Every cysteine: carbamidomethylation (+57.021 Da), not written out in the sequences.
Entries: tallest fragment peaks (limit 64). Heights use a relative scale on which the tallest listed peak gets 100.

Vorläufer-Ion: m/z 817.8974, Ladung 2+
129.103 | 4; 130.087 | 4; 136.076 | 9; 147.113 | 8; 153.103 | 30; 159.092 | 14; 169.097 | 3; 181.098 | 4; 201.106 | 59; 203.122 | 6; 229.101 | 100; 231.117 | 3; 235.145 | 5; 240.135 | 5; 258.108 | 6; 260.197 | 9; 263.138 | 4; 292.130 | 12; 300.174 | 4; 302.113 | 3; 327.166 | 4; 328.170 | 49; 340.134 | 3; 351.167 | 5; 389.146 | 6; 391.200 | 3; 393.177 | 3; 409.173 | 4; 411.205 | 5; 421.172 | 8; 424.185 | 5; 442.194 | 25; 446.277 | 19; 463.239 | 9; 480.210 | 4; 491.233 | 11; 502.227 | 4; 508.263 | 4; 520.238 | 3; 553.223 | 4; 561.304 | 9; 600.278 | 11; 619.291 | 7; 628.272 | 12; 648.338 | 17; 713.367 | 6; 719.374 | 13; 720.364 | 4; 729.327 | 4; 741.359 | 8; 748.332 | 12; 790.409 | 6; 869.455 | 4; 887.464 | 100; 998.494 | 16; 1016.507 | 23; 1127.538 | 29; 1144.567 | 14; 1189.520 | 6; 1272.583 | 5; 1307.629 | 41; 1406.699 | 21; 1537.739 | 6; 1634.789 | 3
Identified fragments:
- 129.103: y1-18
- 130.087: y1-17
- 136.076: Imm-Y
- 147.113: y1
- 159.092: Imm-W
- 169.097: int. PA
- 201.106: a2
- 203.122: int. MV-28
- 229.101: b2
- 231.117: int. MV
- 235.145: int. VY-28
- 240.135: int. PAA
- 258.108: int. QE
- 260.197: y2
- 263.138: int. VY
- 292.130: int. YQ
- 300.174: a3
- 302.113: int. DW
- 327.166: int. PAAS
- 328.170: b3
- 389.146: int. SDW
- 391.200: int. VYQ
- 421.172: int. YQE
- 442.194: int. PAASD
- 446.277: y3
- 463.239: a4
- 491.233: b4
- 502.227: int. SDWL
- 520.238: int. VYQE
- 561.304: y4
- 619.291: b5
- 628.272: int. PAASDW
- 648.338: y5
- 719.374: y6
- 748.332: b6
- 790.409: y7
- 869.455: y8-18
- 887.464: y8
- 998.494: y9-18
- 1016.507: y9
- 1127.538: y10-17
- 1144.567: y10
- 1189.520: b11
- 1307.629: y11
- 1406.699: y12
- 1537.739: y13
- 1634.789: precursor
Best candidate: PMVYQEPAASDWLK, confident
Modified residues: none | Calculated monoisotopic mass: 1633.7810 Da | Protein: Pyruvate kinase (LOC113500423, A0A7E5W8P4) | Position in protein: 476-489 | Organism: Trichoplusia ni | Peptide ends: one end was not made by the enzyme | Residues the ladder does not order: none

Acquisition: Organisms in this study: Spodoptera frugiperda and Trichoplusia ni. Recorded for this sample: strain: High Five; material: cells; extract: tryptic peptides, high pH reversed-phase prefractionated; method: MaxQuant Andromeda peak list, HCD FTMS. The digesting enzyme was trypsin. Peaks come from MaxQuant's processed lists, in which most multiply charged fragments are given as 1+.